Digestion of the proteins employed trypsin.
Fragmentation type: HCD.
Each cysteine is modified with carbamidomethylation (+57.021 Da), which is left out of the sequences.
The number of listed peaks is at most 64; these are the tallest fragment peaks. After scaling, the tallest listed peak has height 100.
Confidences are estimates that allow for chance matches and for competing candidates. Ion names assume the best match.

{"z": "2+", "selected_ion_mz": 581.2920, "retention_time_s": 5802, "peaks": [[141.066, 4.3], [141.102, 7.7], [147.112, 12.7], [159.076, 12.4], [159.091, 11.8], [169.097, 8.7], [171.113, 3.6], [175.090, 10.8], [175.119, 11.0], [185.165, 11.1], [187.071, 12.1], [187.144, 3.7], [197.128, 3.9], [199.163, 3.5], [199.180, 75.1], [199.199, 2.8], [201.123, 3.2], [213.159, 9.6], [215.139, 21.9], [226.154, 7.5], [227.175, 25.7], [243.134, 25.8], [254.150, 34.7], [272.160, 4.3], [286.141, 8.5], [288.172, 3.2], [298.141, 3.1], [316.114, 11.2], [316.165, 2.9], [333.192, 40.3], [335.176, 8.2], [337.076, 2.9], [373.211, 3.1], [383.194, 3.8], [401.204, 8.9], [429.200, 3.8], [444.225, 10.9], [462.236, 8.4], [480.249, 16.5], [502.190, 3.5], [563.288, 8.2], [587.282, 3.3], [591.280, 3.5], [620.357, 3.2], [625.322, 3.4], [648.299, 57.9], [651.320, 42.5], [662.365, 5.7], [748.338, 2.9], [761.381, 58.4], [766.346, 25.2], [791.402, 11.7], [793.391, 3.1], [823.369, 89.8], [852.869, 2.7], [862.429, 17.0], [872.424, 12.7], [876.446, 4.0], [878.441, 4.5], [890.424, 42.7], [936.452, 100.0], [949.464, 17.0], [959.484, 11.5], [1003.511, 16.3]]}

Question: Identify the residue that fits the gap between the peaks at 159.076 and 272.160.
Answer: Peak-to-peak difference 113.084; matches leucine or isoleucine (L/I), residue mass 113.084.

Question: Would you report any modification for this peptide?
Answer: None.

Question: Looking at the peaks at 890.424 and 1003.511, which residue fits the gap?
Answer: Gap of 113.087 observed, consistent with residue mass 113.084 for leucine or isoleucine (L/I).

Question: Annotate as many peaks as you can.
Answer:
141.066,b2-H2O
147.112,y1
159.076,b2
159.091,Imm-W
254.150,b3-H2O
272.160,b3
316.114,int(GEE)
316.165,y2-NH3
333.192,y2
373.211,a4
383.194,b4-H2O
401.204,b4
429.200,int(ELGE)
444.225,y3-H2O
462.236,y3
502.190,int(GEEW)
591.280,y4
648.299,y5
761.381,y6
872.424,y7-H2O
890.424,y7
1003.511,y8

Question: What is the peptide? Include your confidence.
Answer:
- GTLELGEEWK | 99%

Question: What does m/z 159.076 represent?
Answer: The ion observed at m/z 159.076 is b2. It represents the first 2 residues (GT), charge 1+.

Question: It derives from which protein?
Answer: Putative sun protein (sun, Q6MNX6, Bdellovibrio bacteriovorus), residues 123 to 132.